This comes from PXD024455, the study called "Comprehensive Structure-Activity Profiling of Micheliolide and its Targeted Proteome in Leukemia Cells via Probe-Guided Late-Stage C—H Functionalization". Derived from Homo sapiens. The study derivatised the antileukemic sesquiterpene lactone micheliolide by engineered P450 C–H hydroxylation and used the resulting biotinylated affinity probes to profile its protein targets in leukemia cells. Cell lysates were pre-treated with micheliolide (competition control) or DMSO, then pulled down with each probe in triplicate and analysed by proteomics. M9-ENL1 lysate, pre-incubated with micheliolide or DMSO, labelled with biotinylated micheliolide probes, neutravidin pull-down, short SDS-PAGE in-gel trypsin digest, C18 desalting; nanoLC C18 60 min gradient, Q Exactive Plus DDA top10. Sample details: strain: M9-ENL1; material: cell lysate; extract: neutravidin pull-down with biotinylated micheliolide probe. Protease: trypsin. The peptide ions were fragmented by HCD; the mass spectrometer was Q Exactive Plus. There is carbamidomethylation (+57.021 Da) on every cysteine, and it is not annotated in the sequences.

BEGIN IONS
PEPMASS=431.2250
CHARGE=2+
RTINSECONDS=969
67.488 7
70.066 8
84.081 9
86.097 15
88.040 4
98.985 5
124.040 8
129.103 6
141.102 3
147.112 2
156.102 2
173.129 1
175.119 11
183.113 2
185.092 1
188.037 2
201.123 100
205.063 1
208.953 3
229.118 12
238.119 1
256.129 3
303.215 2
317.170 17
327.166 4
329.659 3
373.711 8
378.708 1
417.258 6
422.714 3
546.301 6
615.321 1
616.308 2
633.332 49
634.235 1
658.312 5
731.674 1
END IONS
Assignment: DISENKR - confident, 98%
Molecular formula: C34H60N12O14
Calculated monoisotopic mass: 860.4352 Da
Share of listed intensity explained: 78%
Bonds covered: 6 of 6
Neutral mass: 860.435 Da
Explained peaks:
* 201.12 = a2
* 633.33 = y5
* 317.17 = y5^2
* 86.10 = immonium L/I
* 229.12 = b2
* 175.12 = y1
* 84.08 = immonium K-NH3
* 373.71 = y6^2
* 417.26 = y3
* 546.30 = y4
* 88.04 = a1
* 422.71 = p-NH3^2
* 303.22 = y2
* 616.31 = y5-NH3
* 615.32 = y5-H2O